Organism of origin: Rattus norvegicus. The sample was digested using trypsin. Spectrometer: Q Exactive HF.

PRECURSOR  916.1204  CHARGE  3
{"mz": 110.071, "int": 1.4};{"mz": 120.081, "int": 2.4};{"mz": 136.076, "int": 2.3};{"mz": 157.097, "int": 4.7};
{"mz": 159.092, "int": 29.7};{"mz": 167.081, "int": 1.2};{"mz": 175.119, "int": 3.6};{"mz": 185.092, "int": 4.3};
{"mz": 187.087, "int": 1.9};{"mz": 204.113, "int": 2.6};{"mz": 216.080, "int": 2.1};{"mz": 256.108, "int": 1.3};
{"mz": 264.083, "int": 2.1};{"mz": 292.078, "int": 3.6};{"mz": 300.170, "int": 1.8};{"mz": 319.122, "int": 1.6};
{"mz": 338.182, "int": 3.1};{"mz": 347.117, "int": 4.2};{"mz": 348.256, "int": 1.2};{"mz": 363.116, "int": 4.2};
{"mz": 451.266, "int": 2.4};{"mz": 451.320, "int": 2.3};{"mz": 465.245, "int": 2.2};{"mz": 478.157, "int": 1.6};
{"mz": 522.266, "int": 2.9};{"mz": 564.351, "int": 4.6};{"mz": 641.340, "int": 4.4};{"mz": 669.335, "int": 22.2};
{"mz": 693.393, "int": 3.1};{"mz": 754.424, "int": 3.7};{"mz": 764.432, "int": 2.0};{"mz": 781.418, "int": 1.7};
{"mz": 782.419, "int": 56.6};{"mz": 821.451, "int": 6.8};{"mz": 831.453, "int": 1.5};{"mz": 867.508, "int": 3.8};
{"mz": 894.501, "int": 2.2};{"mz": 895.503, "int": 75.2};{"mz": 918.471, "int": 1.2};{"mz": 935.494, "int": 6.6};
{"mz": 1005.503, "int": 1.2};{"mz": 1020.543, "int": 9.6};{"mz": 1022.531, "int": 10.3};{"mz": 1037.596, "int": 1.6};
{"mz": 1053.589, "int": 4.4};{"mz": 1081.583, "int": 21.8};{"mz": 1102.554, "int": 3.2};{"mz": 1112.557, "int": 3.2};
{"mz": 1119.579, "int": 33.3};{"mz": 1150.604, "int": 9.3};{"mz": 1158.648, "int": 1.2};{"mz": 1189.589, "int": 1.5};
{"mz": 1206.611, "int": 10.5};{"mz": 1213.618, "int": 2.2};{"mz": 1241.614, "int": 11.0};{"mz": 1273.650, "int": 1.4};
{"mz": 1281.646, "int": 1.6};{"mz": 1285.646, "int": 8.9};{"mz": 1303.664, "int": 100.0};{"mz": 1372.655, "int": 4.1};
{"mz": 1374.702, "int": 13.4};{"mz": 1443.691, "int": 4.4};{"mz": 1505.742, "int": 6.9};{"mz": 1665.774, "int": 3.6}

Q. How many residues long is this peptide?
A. The peptide is 21 residues long.

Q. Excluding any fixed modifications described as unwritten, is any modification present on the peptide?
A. Yes. Modification entry: a TMTpro tag on the N-terminus, carbamidomethylation on C1 and carbamidomethylation on C7.

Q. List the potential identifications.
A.
1. [TMTpro]-C[Carbamidomethyl]GFLLWC[Carbamidomethyl]MAPSPSNGAELLYR (prob. 0.99)

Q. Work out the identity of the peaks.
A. y12 at 1303.664 | b5 at 895.503 | b4 at 782.419 | y10 at 1119.579 | immonium W at 159.092 | b3 at 669.335 | b6 at 1081.583 | y13 at 1374.702 | b7 at 1241.614 | y11 at 1206.611 | y9 at 1022.531 | y12-H2O at 1285.646 | y14 at 1505.742 | y7 at 821.451 | y8 at 935.494 | internal PS-CO at 157.097 | y4 at 564.351 | a3 at 641.340 | a6 at 1053.589 | b9 at 1443.691 | internal PS at 185.092 | internal WC[Carbamidomethyl] at 347.117 | internal C[Carbamidomethyl]MA at 363.116 | b8 at 1372.655 | a5 at 867.508 | a4 at 754.424 | y15 at 1665.774 | y1 at 175.119 | internal C[Carbamidomethyl]M at 292.078 | y10-NH3 at 1102.554 | y5 at 693.393 | y2 at 338.182 | b2 at 522.266 | immonium F at 120.081 | y3 at 451.266 | immonium Y at 136.076 | b1 at 465.245 | a7 at 1213.618 | internal C[Carbamidomethyl]M-CO at 264.083 | y6 at 764.432 | internal LW at 300.170 | internal WC[Carbamidomethyl]-CO at 319.122 | internal WC[Carbamidomethyl]M at 478.157 | y11-NH3 at 1189.589 | internal PS-H2O at 167.081 | y8-NH3 at 918.471 | y9-NH3 at 1005.503